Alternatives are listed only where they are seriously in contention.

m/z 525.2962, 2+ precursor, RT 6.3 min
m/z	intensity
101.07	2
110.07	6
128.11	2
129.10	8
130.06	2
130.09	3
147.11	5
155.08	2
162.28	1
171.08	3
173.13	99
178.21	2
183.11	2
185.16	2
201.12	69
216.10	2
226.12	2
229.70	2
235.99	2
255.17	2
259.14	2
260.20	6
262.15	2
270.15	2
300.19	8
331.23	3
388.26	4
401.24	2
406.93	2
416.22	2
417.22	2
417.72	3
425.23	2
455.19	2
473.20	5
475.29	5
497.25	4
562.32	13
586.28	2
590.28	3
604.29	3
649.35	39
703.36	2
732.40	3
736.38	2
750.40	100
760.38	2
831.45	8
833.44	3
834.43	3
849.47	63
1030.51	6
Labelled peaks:
m/z 129.10: y1-H2O
m/z 130.09: y1-NH3
m/z 147.11: y1
m/z 173.13: a2
m/z 183.11: b2-H2O
m/z 201.12: b2
m/z 216.10: int. SGA
m/z 260.20: y2
m/z 300.19: b3
m/z 331.23: y3
m/z 388.26: y4
m/z 401.24: b4
m/z 425.23: y9 2+
m/z 475.29: y5
m/z 562.32: y6
m/z 649.35: y7
m/z 732.40: y8-H2O
m/z 750.40: y8
m/z 831.45: y9-H2O
m/z 849.47: y9
Shortlist:
1) SLVTSSSGALK, probability 99%
PTMs: none
Monoisotopic mass: 1048.5764 Da
Explained intensity: 85%
Bond coverage: 9 of 10
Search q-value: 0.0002
Neutral mass: 1048.578 Da

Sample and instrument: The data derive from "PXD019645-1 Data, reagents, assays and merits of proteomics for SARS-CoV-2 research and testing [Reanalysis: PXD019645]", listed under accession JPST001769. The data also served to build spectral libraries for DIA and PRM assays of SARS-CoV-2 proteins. Cleaved with trypsin. Analysis was carried out on Orbitrap Fusion Lumos.